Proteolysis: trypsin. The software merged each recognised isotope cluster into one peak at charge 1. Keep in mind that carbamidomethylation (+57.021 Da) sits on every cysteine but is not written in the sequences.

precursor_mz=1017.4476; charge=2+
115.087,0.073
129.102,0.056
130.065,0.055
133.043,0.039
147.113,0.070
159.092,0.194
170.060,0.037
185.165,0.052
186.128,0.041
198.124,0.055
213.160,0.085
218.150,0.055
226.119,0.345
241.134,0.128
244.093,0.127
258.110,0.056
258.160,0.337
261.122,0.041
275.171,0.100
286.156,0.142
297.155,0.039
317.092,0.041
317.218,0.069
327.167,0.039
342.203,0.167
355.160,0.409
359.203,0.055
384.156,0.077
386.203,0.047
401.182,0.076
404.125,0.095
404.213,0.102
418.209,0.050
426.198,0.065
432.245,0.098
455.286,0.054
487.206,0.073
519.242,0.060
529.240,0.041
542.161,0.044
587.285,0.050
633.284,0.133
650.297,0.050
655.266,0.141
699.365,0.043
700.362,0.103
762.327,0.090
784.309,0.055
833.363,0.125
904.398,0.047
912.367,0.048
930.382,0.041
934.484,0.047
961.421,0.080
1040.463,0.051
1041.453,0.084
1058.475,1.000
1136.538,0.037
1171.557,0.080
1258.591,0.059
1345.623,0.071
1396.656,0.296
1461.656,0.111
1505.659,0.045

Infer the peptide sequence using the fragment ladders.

The neutral mass of the precursor (m/z 1017.4476, 2+) is 2032.881 Da.

The y ions, taken from the C-terminus, build up from water plus a proton (19.018):
y1 147.113: +128.095 = K
y2 218.150: +71.037 = A
y3 275.171: +57.021 = G
y4 404.213: +129.042 = E
y5 519.242: +115.029 = D
y6 633.284: +114.042 = N
y7 762.327: +129.043 = E
y8 833.363: +71.036 = A
y9 904.398: +71.035 = A
y10 961.421: +57.023 = G
y11 1058.475: +97.054 = P
y12 1171.557: +113.082 = L/I
y13 1258.591: +87.034 = S
y14 1345.623: +87.032 = S
y15 1505.659: +160.036 = C(+57.02)
Step from the last y ion to MH+: 528.23 = residues not identified by this step

b ions: N-terminus first, starting mass one proton (1.007):
b2 286.156: +285.149 = tentatively E + R, or V + W, order unknown
b3 401.182: +115.026 = D
b4 529.240: +128.058 = Q

That gives <285.149>DQCSSLPGAAENDEGAK; these steps do not settle the rest. Mass does not tell L from I, so L stands for either.

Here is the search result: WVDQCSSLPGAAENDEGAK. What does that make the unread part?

The gap of 285.149 is WV, calculated 285.148.
Whole peptide: calculated 2032.880 Da, measured 2032.881.

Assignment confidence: 99%
Peaks accounted for: 147.113 (y_1); 218.150 (y_2); 275.171 (y_3); 404.213 (y_4); 519.242 (y_5); 633.284 (y_6); 762.327 (y_7); 833.363 (y_8); 904.398 (y_9); 961.421 (y_10); 1058.475 (y_11); 1171.557 (y_12); 1258.591 (y_13); 1345.623 (y_14); 1505.659 (y_15); 286.156 (b_2); 401.182 (b_3); 529.240 (b_4); 129.102 (y_1-H2O); 386.203 (y_4-H2O); 1040.463 (y_11-H2O); 1041.453 (y_11-NH3); 258.160 (a_2); 226.119 (internal-PGA); 244.093 (internal-DQ); 258.110 (internal-EGA); 297.155 (internal-PGAA); 404.125 (internal-DQC); 426.198 (internal-PGAAE); 133.043 (Imm-C(cam)); 159.092 (Imm-W)